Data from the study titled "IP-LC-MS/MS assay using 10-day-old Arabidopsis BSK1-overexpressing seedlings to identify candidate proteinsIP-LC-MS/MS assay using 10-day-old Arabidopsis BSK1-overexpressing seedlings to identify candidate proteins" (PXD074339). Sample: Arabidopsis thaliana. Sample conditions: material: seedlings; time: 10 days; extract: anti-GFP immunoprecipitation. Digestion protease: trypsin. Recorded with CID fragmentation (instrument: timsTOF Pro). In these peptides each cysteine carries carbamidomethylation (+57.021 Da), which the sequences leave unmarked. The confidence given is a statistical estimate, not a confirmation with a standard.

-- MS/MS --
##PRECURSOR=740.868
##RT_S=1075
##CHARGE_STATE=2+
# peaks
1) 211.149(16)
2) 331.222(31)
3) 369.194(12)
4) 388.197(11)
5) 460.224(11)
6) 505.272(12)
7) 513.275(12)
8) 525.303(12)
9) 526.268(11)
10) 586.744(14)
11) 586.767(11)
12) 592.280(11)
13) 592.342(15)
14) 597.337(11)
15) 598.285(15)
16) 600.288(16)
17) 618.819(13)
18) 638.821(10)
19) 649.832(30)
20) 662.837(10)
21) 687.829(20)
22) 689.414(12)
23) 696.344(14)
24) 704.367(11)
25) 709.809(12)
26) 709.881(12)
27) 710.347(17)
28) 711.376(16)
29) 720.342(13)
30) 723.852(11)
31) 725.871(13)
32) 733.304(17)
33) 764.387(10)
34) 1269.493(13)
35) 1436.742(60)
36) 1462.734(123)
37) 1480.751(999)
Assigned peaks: y2 = 331.222, y8++ = 513.275, y4-NH3 = 526.268, y6-NH3 = 764.387
Best hit: SPSPSPFHTPDRR
Confidence in the match: 60%
Competing matches: none of these, 40%
Measured neutral mass: 1479.721 Da